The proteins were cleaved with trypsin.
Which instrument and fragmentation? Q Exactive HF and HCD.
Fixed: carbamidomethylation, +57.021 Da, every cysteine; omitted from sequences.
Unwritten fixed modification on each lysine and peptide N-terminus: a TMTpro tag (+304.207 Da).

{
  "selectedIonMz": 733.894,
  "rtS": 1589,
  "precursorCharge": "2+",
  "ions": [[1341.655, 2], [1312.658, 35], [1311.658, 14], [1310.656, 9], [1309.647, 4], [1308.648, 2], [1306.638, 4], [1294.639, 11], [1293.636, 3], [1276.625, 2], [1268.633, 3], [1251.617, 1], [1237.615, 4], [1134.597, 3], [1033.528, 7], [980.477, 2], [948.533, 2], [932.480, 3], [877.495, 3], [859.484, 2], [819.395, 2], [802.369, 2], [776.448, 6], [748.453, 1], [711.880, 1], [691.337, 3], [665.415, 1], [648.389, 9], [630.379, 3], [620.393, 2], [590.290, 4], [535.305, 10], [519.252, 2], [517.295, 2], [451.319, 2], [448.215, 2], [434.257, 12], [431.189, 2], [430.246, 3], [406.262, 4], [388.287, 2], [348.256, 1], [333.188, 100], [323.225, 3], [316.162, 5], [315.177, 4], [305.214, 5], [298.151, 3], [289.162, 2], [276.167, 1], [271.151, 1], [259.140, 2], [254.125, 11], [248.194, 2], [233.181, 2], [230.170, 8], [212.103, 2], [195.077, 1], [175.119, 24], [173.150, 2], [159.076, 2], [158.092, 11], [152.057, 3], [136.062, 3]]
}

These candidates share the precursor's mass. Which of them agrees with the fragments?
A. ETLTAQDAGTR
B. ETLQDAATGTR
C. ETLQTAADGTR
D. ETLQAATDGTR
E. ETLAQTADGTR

Which one? C, ETLQTAADGTR.

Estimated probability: 99%
Annotation: 158.092 (y1-NH3+) | 159.076 (int. GT) | 175.119 (y1+) | 259.140 (y2-NH3+) | 276.167 (y2+) | 305.214 (tag ion) | 315.177 (y3-H2O+) | 316.162 (y3-NH3+) | 333.188 (y3+) | 406.262 (a1+) | 431.189 (y4-NH3+) | 434.257 (b1+) | 448.215 (y4+) | 517.295 (b2-H2O+) | 519.252 (y5+) | 535.305 (b2+) | 590.290 (y6+) | 620.393 (a3+) | 630.379 (b3-H2O+) | 648.389 (b3+) | 691.337 (y7+) | 748.453 (a4+) | 776.448 (b4+) | 802.369 (y8-NH3+) | 819.395 (y8+) | 859.484 (b5-H2O+) | 877.495 (b5+) | 932.480 (y9+) | 948.533 (b6+) | 1033.528 (y10+) | 1134.597 (b8+)